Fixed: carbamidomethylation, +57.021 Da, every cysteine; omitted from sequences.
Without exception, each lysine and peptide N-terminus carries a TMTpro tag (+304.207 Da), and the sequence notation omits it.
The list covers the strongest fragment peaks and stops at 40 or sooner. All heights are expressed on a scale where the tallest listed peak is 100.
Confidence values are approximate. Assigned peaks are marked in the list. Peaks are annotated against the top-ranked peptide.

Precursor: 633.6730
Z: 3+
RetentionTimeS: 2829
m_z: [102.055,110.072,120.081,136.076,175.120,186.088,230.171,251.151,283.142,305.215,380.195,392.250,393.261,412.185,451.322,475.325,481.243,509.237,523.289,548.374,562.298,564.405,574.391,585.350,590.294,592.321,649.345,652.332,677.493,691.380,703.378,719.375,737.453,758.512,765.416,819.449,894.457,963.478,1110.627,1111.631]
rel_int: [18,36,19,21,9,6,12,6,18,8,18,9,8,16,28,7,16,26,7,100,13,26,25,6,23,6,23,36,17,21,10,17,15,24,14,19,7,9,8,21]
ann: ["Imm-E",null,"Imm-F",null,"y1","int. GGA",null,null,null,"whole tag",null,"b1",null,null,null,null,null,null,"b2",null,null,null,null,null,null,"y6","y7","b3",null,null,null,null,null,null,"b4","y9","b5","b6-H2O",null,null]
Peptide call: SMELESVGLGGAAAFR
Conf.: high, 99%
Modified residues: only the fixed ones
Error: +4.2 ppm
Cleavages seen: 9 of 15
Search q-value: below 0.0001
Protein match: Rho GTPase-activating protein 33 (Arhgap33, Q80YF9)
Protein positions: 499-514
Protein's organism: Mus musculus

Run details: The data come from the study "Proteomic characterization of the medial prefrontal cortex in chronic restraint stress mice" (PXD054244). Biological source: Mus musculus. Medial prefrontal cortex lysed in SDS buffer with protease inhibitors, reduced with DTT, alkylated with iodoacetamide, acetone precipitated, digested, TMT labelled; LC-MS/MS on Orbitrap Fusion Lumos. Experimental condition: material: medial prefrontal cortex. The peptides come from proteins digested with trypsin. The mass spectrometer used for acquisition was Orbitrap Fusion Lumos.